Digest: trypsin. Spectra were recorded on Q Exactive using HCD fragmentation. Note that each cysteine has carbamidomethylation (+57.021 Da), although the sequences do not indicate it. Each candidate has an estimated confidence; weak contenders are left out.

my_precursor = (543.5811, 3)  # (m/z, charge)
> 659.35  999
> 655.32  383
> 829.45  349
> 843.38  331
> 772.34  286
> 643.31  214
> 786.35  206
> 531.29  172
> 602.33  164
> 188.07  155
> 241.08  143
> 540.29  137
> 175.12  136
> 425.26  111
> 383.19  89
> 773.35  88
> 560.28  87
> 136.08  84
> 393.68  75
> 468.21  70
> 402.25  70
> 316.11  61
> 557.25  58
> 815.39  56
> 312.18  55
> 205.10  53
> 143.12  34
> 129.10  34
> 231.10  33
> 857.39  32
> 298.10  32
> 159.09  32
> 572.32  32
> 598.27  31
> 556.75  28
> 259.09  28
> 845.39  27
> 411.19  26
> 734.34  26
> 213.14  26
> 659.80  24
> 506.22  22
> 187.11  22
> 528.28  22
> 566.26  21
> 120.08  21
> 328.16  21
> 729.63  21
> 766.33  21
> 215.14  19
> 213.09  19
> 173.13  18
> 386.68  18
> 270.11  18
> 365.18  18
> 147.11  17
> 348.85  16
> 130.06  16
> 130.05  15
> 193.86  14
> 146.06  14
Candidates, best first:
1. LREEDEAMDDLHR (99%)
Calculated mass: 1627.7260 Da
Mass error: -2.8 ppm
Bonds covered: 9 of 12
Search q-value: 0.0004
Residues the ladder does not order: L1-E4
Identified fragments:
| m/z | ion |
|---|---|
| 175.12 | y(1) |
| 312.18 | y(2) |
| 425.26 | y(3) |
| 213.14 | y(3)^2 |
| 540.29 | y(4) |
| 655.32 | y(5) |
| 328.16 | y(5)^2 |
| 786.35 | y(6) |
| 393.68 | y(6)^2 |
| 857.39 | y(7) |
| 528.28 | b(4) |
| 643.31 | b(5) |
| 772.34 | b(6) |
| 386.68 | b(6)^2 |
| 843.38 | b(7) |
| 815.39 | a(7) |
Probable co-eluting peptide: EEGLGAENLR, 2+, precursor 544.27. Ions: b(2) 259.09, b(3) 316.11, y(3) 402.25, y(4) 531.29, y(5) 602.33, y(6) 659.35, y(8) 829.45